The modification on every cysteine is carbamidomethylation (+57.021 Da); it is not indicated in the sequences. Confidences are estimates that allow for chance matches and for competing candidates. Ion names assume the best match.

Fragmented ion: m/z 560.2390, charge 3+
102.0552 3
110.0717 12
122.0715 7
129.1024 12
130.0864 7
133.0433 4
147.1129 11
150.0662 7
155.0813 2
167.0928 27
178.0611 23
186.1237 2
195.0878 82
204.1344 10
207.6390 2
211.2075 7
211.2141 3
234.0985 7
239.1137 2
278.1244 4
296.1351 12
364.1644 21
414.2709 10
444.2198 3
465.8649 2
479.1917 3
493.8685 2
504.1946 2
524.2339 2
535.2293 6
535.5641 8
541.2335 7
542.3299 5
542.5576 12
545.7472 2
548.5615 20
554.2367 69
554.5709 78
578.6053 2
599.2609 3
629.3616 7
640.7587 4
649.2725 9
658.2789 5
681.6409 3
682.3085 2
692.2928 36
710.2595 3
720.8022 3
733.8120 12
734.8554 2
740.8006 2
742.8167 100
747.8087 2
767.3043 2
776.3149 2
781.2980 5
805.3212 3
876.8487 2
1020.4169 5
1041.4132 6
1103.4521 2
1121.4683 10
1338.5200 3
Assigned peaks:
y13^2	742.8167
b2	195.0878
prec-H2O^3 isotope	554.5709
prec-H2O^3	554.2367
y12^2	692.2928
a2	167.0928
y3	364.1644
b3	296.1351
Imm-H	110.0717
y13-H2O^2	733.8120
y1-H2O	129.1024
y1	147.1129
y2	204.1344
b12-H2O^2	649.2725
y1-NH3	130.0864
y14^3	541.2335
y9	1041.4132
b12^2	658.2789
y7	781.2980
b3-H2O	278.1244
Imm-C(cam)	133.0433
y4	479.1917
y6	710.2595
y10^2	599.2609
Imm-E	102.0552
internal-TGER	444.2198
internal-HT	239.1137
y2-H2O	186.1237
Plausible peptides:
#1 GHTGERPYACADCGK: 0.99
Chemical formula: C67H103N23O24S2
Explained intensity: 75%
Taxon: Homo sapiens
Residues the ladder does not order: G4-E5, P7-Y8, C10-A11

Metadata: The sample comes from Homo sapiens. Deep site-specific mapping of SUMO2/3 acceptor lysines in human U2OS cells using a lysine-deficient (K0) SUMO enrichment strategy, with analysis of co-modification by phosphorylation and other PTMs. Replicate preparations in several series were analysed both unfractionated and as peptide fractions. The sample: strain: U2OS; material: cells; method: Q Exactive HF; fraction: F1. Digestion was done with trypsin. Fragmentation mode: HCD.